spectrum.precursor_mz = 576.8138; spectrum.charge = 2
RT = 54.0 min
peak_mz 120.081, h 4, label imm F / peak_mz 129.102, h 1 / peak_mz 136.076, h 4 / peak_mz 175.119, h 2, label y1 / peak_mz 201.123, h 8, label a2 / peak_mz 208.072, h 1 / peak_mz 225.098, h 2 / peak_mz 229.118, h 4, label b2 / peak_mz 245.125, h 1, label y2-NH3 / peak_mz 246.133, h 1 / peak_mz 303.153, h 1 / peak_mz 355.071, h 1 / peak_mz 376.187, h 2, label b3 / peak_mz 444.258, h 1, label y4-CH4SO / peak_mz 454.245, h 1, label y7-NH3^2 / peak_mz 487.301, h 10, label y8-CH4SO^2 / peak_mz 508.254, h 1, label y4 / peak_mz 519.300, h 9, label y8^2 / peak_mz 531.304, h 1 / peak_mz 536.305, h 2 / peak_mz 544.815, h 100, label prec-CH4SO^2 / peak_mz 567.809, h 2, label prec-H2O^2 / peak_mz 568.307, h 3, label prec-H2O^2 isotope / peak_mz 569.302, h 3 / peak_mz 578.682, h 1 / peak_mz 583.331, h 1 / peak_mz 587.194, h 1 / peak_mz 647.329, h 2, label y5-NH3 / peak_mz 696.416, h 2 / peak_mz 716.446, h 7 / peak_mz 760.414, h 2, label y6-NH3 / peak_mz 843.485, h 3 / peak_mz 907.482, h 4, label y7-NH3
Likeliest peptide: DIFLRVM(+15.99)SR - very strong
PTMs: oxidation on M7 | Formula: C50H85N15O14S | Monoisotopic mass: 1151.6121 Da | Intensity explained: 83% | Source protein: Phospholipid-transporting ATPase ABCA1 (ABCA1, O95477) | Residues: 630-638 | Species: Homo sapiens | Precursor neutral mass: 1151.613 Da | Residues whose order the peaks leave open: L4-R5, V6-S8

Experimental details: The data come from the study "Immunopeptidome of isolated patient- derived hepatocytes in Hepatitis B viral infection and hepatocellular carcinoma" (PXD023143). Organism: Homo sapiens. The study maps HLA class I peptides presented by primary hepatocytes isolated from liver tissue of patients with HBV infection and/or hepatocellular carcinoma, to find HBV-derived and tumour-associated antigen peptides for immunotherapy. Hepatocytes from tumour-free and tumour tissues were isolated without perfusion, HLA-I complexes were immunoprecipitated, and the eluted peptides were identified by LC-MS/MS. Recorded for this sample: extract: HLA-I bound peptides (immunoprecipitation). Protease digestion: not performed. How were the spectra acquired? On Orbitrap Fusion Lumos, using HCD.